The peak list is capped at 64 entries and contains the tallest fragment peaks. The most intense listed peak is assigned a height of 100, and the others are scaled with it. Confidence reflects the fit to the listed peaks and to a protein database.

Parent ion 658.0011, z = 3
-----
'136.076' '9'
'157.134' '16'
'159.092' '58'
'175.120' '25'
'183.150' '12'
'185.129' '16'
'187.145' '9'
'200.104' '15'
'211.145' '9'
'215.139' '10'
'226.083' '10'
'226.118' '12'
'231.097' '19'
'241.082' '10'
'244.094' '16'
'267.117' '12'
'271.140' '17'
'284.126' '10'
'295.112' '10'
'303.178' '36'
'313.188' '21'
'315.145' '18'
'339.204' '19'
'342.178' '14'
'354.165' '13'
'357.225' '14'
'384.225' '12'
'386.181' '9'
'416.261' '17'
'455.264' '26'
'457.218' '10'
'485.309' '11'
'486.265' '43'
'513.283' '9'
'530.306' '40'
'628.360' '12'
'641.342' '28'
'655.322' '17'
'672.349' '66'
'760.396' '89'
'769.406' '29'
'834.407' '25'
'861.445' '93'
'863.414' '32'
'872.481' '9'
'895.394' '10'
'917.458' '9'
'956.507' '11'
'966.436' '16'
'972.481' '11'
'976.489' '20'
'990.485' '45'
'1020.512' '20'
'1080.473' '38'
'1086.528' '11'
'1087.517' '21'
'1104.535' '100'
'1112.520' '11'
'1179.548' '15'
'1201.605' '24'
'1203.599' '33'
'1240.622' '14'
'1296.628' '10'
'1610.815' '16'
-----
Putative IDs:
- IAQAAWQVNETTENIGAR (prob. 0.99)
Mods: none
Formula: C84H134N26O29
Intensity explained: 59%
Protein's organism: Enterobacter cloacae
Matched peaks:
a2+	157.134
imm W	159.092
y1+	175.120
b2+	185.129
int(AQ)	200.104
int(NE-H2O)	226.083
int(ET)	231.097
int(NE)	244.094
int(AQA)	271.140
y3+	303.178
b3+	313.188
int(WQ)	315.145
int(QVN)	342.178
b4+	384.225
int(AWQ)	386.181
y4+	416.261
b5+	455.264
int(QAAW)	457.218
y5-NH3+	513.283
y5+	530.306
b6+	641.342
y7+	760.396
b7+	769.406
y8+	861.445
y9-H2O+	972.481
y9+	990.485
y10-H2O+	1086.528
y10+	1104.535
y11+	1203.599
b12-NH3+	1296.628

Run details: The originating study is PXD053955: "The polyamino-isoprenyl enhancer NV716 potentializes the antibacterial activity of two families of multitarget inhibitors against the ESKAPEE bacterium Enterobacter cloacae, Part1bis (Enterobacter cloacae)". The origin of the sample is Enterobacter cloacae. Digestion was done with trypsin. Instrument: Q Exactive Plus. Processing: isotope clusters collapsed and converted to charge 1; other peaks left as measured.